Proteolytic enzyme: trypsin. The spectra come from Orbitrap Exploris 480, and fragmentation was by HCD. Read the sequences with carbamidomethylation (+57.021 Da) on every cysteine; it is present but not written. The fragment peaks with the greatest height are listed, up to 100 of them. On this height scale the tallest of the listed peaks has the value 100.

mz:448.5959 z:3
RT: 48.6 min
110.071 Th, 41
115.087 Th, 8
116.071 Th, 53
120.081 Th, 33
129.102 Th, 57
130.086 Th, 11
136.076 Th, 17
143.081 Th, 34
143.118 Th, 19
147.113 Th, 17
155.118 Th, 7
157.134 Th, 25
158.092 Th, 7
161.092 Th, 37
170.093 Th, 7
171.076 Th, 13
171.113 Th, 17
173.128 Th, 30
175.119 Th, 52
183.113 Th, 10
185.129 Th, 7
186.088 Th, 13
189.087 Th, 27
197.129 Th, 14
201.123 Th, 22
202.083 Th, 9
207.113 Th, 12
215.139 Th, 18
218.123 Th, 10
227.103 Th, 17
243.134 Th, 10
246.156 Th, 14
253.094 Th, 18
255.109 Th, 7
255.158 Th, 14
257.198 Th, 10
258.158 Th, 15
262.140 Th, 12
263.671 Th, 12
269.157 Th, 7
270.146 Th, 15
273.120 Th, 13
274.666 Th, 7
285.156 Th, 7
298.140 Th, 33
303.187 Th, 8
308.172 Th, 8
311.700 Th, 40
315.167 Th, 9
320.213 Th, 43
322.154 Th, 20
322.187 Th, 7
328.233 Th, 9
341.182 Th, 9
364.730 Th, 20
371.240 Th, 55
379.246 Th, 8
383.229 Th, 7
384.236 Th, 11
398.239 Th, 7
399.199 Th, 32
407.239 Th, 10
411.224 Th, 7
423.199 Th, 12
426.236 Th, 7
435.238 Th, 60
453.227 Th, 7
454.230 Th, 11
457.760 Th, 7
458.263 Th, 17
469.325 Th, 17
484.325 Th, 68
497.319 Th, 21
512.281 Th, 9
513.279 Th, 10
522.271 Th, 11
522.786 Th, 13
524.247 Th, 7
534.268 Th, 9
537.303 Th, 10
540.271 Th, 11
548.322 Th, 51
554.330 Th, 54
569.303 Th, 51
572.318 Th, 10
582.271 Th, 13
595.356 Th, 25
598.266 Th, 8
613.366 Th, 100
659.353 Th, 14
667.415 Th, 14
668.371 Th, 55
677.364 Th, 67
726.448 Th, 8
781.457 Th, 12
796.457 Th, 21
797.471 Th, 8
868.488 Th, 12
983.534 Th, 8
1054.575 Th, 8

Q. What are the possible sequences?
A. KKPEAIEILM[+15.9949]R
Certainty: high, 99%

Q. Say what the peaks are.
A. {"613.366": "y5-64", "484.325": "y4-64", "677.364": "y5", "435.238": "y3", "129.102": "b2^2+", "371.240": "y3-64", "554.330": "b5", "175.119": "y1", "548.322": "y4", "298.140": "int. PEA", "796.457": "b7", "322.154": "y2", "258.158": "y2-64", "667.415": "b6", "659.353": "y5-18", "218.123": "y3^2+", "257.198": "b2", "537.303": "b5-17", "726.448": "y6-64", "411.224": "int. PEAI", "274.666": "y4^2+", "269.157": "b5-17^2+", "158.092": "y1-17", "426.236": "int. KPEA"}
Probable co-eluting peptide: STVANSIVGLHDK, charge 3, m/z 447.58; its peaks: y1 147.113, b2 189.087, y2 262.140, y3 399.199, y4 512.281, y5 569.303, y6 668.371, y7 781.457, y8 868.488